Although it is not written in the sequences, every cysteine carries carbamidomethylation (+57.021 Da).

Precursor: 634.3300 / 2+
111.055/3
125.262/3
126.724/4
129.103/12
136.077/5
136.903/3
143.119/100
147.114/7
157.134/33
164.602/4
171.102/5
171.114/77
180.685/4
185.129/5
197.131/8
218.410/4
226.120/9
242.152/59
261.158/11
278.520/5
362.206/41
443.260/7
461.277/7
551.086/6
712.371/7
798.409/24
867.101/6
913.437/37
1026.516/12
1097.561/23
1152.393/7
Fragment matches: y1 +K at 147.114 | y2 +N at 261.158 | y3 +T at 362.206 | y4 +V at 461.277 | y7 +SSY at 798.409 | y8 +D at 913.437 | y9 +L at 1026.516 | y10 +A at 1097.561 | b2 +AV at 171.114 | b3 +A at 242.152 | y1-18 at 129.103 | y4-18 at 443.260 | a2 at 143.119 | int AL-28 at 157.134 | int AL at 185.129 | immonium Y at 136.077
Top hit: AVALDSSYVTNK [very likely]
Chemical formula: C55H90N14O20
Theoretical neutral mass: 1266.6456 Da
Backbone bonds with an ion: 8 of 11
Source protein: Golgin subfamily A member 2 (GOLGA2, Q08379)
Position in protein: 167-178
Protein's organism: Homo sapiens
Precursor neutral mass: 1266.645 Da

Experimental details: Taxonomy: Homo sapiens. Precursor fragmentation: HCD.